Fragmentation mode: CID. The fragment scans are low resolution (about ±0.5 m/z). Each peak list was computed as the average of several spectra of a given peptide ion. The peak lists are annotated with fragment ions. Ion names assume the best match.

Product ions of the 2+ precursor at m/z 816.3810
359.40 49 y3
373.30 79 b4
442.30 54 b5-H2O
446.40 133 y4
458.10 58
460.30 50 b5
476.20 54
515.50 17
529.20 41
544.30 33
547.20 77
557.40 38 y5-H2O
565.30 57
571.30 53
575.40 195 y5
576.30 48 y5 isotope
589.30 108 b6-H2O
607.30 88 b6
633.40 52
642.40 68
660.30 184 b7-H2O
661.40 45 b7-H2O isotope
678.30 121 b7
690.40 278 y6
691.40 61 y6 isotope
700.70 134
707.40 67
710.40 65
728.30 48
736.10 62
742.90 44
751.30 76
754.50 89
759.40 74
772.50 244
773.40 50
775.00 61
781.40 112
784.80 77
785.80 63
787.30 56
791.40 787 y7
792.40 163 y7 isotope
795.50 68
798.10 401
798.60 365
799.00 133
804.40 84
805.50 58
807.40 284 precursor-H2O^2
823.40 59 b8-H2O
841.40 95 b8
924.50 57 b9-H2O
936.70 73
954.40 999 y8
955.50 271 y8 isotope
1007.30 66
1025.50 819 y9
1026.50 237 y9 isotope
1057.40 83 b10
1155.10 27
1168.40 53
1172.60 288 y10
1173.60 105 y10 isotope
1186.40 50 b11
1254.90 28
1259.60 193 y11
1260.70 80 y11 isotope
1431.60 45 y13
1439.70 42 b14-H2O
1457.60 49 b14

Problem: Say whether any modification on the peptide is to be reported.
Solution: No reportable modification.

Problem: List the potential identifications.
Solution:
#1 LSGDSFAYTDESLAR	confident, 99%

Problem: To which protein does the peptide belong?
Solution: UPF0220 protein C8D2.02c (pi063, O43073), residues 82 to 96.